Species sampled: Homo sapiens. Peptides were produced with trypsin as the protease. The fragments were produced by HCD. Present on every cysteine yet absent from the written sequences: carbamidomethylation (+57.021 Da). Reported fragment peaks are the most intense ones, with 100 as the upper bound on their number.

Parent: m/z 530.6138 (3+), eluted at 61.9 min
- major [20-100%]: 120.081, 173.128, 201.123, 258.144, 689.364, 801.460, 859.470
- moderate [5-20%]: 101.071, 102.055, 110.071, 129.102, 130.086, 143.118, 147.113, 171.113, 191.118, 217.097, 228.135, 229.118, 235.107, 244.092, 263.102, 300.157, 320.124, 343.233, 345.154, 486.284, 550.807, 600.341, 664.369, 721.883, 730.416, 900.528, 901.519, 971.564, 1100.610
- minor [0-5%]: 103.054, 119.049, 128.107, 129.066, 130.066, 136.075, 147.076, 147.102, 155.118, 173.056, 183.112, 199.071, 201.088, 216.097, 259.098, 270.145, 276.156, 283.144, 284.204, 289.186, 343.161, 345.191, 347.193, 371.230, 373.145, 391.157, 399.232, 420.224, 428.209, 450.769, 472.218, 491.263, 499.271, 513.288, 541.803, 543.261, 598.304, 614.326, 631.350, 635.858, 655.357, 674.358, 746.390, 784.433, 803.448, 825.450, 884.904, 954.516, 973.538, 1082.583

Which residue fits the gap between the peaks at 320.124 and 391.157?
Gap 71.033: alanine (A), residue mass 71.037.

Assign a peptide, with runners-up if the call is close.
1. FDGAVEAVAVRQAEK [secure]

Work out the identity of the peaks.
imm(Q) at 101.071, imm(E) at 102.055, imm(F) at 120.081, int. GA at 129.066, y1-H2O at 129.102, y2-NH3++ at 130.066, y1-NH3 at 130.086, int. AV-CO at 143.118, y1 at 147.113, int. AV at 171.113, int. DG at 173.056, int. EA at 201.088, int. VE-CO at 201.123, int. GAV at 228.135, int. VE at 229.118, a2 at 235.107, int. DGA at 244.092, y2-H2O at 258.144, b2 at 263.102, y2 at 276.156, int. AVE at 300.157, b3 at 320.124, int. DGAV at 343.161, y3 at 347.193, b4-H2O at 373.145, b4 at 391.157, y8++ at 450.769, b5-H2O at 472.218, y9++ at 486.284, y10-H2O++ at 541.803, y10++ at 550.807, y11++ at 600.341, y5-NH3 at 614.326, y5 at 631.350, y12++ at 635.858, y13-H2O++ at 655.357, y13++ at 664.369, y14++ at 721.883, y6 at 730.416, y7-NH3 at 784.433, y7 at 801.460, y8 at 900.528, y9 at 971.564, y10-H2O at 1082.583, y10 at 1100.610

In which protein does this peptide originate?
Mannosyl-oligosaccharide 1,2-alpha-mannosidase IB (MAN1A2, O60476), residues 512 to 526.

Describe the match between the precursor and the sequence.
Referenced to the computed m/z of 530.6142, the error is -0.8 ppm.

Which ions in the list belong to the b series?
b2, b3 and b4.